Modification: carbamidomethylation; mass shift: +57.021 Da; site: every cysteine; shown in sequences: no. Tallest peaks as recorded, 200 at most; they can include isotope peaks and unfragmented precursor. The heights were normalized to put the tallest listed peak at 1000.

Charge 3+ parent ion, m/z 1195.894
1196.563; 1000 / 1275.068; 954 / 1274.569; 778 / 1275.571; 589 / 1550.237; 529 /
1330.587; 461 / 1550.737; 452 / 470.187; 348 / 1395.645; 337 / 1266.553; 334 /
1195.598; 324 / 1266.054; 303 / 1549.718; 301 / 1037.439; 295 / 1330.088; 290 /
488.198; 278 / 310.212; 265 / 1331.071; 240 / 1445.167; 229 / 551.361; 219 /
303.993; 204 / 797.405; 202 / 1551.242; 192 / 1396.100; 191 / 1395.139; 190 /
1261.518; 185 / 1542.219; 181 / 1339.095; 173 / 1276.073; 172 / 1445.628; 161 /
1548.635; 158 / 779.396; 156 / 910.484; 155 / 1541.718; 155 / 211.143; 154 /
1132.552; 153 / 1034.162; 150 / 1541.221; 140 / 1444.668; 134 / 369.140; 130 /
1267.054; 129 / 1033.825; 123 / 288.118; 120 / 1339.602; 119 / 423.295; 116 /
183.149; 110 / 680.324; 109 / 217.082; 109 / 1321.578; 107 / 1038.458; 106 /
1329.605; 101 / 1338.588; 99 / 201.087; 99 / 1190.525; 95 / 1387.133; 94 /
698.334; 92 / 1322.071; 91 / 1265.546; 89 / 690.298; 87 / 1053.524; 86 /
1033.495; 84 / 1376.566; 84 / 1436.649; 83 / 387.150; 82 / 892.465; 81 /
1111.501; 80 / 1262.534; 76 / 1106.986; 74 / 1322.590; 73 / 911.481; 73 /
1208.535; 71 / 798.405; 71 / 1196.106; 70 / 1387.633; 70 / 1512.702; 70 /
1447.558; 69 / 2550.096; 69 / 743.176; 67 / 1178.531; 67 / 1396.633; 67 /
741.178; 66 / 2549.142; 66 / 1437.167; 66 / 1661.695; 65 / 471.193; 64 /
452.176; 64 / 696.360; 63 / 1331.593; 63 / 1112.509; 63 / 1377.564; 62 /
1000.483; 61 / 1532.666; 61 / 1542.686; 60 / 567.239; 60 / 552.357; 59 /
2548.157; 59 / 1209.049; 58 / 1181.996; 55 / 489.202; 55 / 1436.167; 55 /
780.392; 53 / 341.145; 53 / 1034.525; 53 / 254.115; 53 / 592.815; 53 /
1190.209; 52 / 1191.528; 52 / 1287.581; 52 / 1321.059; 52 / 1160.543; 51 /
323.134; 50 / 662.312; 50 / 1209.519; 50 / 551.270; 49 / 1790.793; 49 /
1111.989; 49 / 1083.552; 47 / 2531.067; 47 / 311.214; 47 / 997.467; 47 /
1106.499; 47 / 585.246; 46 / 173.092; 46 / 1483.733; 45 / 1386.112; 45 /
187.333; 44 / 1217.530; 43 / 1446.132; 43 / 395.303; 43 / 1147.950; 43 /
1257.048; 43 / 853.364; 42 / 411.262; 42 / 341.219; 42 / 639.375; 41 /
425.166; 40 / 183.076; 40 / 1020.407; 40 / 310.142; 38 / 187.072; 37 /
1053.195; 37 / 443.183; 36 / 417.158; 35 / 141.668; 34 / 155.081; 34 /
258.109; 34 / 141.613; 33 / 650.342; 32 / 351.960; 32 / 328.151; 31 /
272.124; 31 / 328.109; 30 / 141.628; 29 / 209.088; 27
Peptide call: EAADTPIVIQPASATETTQLTADSHPSYHTDGFN, confident
Modified residues: none; Explained intensity: 59%; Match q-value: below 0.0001; Protein match: DnaJ homolog subfamily C member 5 (DNAJC5, Q29455); Position in protein: 165-198; Protein's organism: Bos taurus; Measured neutral mass: 3584.660 Da; Order taken from the database: E1-A2, P11-A12, S13-A14, T15-Q19, S24-H25, P26-S27, Y28-T30, D31-N34
Annotation:
| m/z | ion |
|---|---|
| 452.176 | y4 |
| 853.364 | y7 |
| 1037.439 | y9 |
| 1261.518 | y11 |
| 1376.566 | y12 |
| 1447.558 | y13 |
| 1548.635 | y14 |
| 1661.695 | y15 |
| 1111.501 | y20++ |
| 1190.525 | y22++ |
| 2548.157 | y24 |
| 1274.569 | y24++ |
| 1338.588 | y25++ |
| 1395.139 | y26++ |
| 1444.668 | y27++ |
| 1549.718 | y29++ |
| 201.087 | b2 |
| 272.124 | b3 |
| 387.150 | b4 |
| 488.198 | b5 |
| 585.246 | b6 |
| 698.334 | b7 |
| 797.405 | b8 |
| 910.484 | b9 |
| 1020.407 | y9-NH3 |
| 1181.996 | y22-NH3++ |
| 1217.530 | y23-NH3++ |
| 2531.067 | y24-NH3 |
| 1265.546 | y24-H2O++ |
| 1266.054 | y24-NH3++ |
| 1329.605 | y25-H2O++ |
| 1330.088 | y25-NH3++ |
| 1386.112 | y26-H2O++ |
| 1436.167 | y27-NH3++ |
| 1541.221 | y29-NH3++ |
| 183.076 | b2-H2O |
| 254.115 | b3-H2O |
| 369.140 | b4-H2O |
| 470.187 | b5-H2O |
| 567.239 | b6-H2O |
| 680.324 | b7-H2O |
| 779.396 | b8-H2O |
| 892.465 | b9-H2O |
| 173.092 | a2 |
| 1190.209 | parent-NH3+++ |
| 183.149 | internal PI-CO |
| 187.072 | internal AD |
| 211.143 | internal PI |
| 217.082 | internal DT |
| 258.109 | internal AAD |
| 288.118 | internal ADT |
| 310.212 | internal PIV |
| 341.219 | internal VIQ |
| 411.262 | internal TPIV |
| 423.295 | internal PIVI |
| 311.214 | internal PIV 13C |
| 471.193 | b5-H2O 13C |
| 489.202 | b5 13C |
| 798.405 | b8 13C |
| 911.481 | b9 13C |
| 1266.553 | y24-NH3++ 13C |
| 1267.054 | y24-NH3++ 13C2 |
| 1275.068 | y24++ 13C |
| 1275.571 | y24++ 13C2 |
| 1276.073 | y24++ 13C3 |
| 1330.587 | y25-NH3++ 13C |
| 1339.095 | y25++ 13C |
| 1339.602 | y25++ 13C2 |
| 1377.564 | y12 13C |
| 1395.645 | y26++ 13C |
| 1445.167 | y27++ 13C |
| 1541.718 | y29-NH3++ 13C |
| 1542.219 | y29-NH3++ 13C2 |
| 2549.142 | y24 13C |

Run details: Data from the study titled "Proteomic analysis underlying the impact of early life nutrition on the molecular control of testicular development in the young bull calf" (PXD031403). In terms of species, the sample is from Bos taurus. The sample: material: testes parenchyma. Protease for the digest: trypsin. Fragmentation was carried out by HCD, with Q Exactive as the instrument.